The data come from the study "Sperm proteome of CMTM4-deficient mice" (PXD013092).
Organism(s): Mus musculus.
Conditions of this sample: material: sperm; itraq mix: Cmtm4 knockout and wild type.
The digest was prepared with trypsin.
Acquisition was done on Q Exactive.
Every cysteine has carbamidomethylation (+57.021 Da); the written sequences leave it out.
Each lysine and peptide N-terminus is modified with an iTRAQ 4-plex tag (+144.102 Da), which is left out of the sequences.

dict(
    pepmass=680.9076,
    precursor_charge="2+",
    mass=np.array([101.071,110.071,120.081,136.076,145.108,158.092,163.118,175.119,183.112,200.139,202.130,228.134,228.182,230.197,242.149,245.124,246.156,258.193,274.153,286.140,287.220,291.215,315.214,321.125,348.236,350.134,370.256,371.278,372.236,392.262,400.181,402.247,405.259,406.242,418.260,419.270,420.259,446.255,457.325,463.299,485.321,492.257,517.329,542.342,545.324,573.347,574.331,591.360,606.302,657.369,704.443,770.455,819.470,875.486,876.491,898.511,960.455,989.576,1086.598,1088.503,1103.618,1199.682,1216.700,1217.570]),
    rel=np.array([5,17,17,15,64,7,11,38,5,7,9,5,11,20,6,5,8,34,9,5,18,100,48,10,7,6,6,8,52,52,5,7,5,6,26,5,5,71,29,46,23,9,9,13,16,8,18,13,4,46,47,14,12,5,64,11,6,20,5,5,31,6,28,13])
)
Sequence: LNIGDLQATK
How sure: 99%
Calculated mass: 1359.7965 Da; Precursor mass error: +3.0 ppm; Share of listed intensity explained: 61%; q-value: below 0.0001; Neutral mass: 1359.801 Da
Peak labels:
291.215 → y1
876.491 → y7
145.108 → cleaved tag
372.236 → b2
392.262 → y2
704.443 → y5
657.369 → b5
463.299 → y3
258.193 → b1
1103.618 → y9
457.325 → a3
485.321 → b3
989.576 → y8
230.197 → a1
574.331 → y4-NH3
770.455 → b6
542.342 → b4
591.360 → y4
819.470 → y6
898.511 → b7
573.347 → y4-H2O
200.139 → NI-CO internal
242.149 → LQ internal
228.134 → NI internal
400.181 → NIGD internal
286.140 → IGD internal
101.071 → immonium Q
1086.598 → y9-NH3